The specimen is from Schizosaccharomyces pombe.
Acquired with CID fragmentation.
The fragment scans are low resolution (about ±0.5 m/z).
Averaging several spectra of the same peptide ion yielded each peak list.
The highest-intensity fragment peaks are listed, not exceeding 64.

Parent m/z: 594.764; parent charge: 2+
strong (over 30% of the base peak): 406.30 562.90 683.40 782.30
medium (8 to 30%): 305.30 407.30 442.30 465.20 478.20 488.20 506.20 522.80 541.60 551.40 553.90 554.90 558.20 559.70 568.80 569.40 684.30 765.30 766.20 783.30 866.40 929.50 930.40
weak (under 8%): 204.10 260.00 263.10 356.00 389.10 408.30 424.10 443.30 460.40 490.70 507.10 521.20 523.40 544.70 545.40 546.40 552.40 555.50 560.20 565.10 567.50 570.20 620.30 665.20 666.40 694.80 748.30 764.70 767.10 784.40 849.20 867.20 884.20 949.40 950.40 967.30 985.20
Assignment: SGDM(ox)VNYTTGK
Certainty: very strong
Chemical formula: C48H77N13O20S; Cleavages seen: 8 of 10; Organism: Schizosaccharomyces pombe; Order not shown by the fragments: S1-G2, G10-K11
Explained peaks: y2 at 204.10 | y3 at 305.30 | y4 at 406.30 | y5 at 569.40 | y6 at 683.40 | y7 at 782.30 | y8 at 929.50 | y8^2 at 465.20 | y9^2 at 522.80 | b3 at 260.00 | b5 at 506.20 | b6 at 620.30 | y6-NH3 at 666.40 | b4-H2O at 389.10 | b5-H2O at 488.20 | b7-H2O at 765.30 | b7-NH3 at 766.20 | b8-H2O at 866.40 | b9-H2O at 967.30 | y10^2 or y5-H2O at 551.40 | b5 iso1 at 507.10 | y6 iso1 at 684.30 | b7-NH3 iso1 at 767.10 | y8 iso1 at 930.40